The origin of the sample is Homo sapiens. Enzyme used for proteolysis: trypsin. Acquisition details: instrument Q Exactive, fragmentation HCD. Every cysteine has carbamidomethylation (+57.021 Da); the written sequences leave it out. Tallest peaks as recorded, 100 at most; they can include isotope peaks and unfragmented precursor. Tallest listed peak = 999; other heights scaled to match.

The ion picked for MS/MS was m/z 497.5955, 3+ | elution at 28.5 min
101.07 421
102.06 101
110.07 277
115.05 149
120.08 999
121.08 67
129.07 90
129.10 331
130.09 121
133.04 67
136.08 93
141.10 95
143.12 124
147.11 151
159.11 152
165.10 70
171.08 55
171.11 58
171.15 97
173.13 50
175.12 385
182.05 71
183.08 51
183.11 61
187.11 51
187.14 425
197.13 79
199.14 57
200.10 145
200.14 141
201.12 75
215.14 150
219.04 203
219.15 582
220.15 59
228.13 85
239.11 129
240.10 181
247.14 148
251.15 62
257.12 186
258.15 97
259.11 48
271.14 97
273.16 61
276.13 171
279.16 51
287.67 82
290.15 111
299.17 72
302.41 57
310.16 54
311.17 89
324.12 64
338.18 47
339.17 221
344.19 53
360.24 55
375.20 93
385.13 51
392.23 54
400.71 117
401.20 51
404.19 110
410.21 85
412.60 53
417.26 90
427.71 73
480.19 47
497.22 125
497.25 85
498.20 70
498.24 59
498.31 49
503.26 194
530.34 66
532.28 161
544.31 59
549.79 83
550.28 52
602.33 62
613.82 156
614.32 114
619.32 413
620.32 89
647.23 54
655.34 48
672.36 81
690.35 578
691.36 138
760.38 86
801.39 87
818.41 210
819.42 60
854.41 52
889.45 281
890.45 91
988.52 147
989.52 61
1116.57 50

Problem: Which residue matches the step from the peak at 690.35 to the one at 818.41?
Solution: With a residue mass of 128.06, glutamine (Q) matches the gap of 128.06.

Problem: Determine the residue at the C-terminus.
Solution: Residue: arginine (R).

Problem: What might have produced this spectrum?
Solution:
1) VFQQVAQASK(+114.04)DR (prob. 99%)

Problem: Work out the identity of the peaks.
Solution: 120.08 -> F immonium | 219.15 -> a2 | 690.35 -> y5 | 101.07 -> Q immonium | 619.32 -> y4 | 175.12 -> y1 | 889.45 -> y7 | 818.41 -> y6 | 503.26 -> b4 | 532.28 -> y3 | 613.82 -> y10-H2O²⁺ | 247.14 -> b2 | 988.52 -> y8 | 691.36 -> y5 iso1 | 400.71 -> y6-H2O²⁺ | 614.32 -> y10-H2O²⁺ iso1 | 290.15 -> y2 | 404.19 -> internal-FQQ | 271.14 -> internal-AQA | 375.20 -> b3 | 890.45 -> y7 iso1 | 620.32 -> y4 iso1 | 801.39 -> y6-NH3 | 549.79 -> y9-H2O²⁺ | 299.17 -> internal-QVA | 121.08 -> F immonium iso1 | 602.33 -> b5 | 989.52 -> y8 iso1 | 819.42 -> y6 iso1 | 220.15 -> a2 iso1 | 310.16 -> y4²⁺ | 550.28 -> y9-H2O²⁺ iso1 | 401.20 -> y6-NH3²⁺ | 1116.57 -> y9

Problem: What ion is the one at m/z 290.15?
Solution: Ion y2 is the peak at m/z 290.15: the last 2 residues (DR), charge 1+.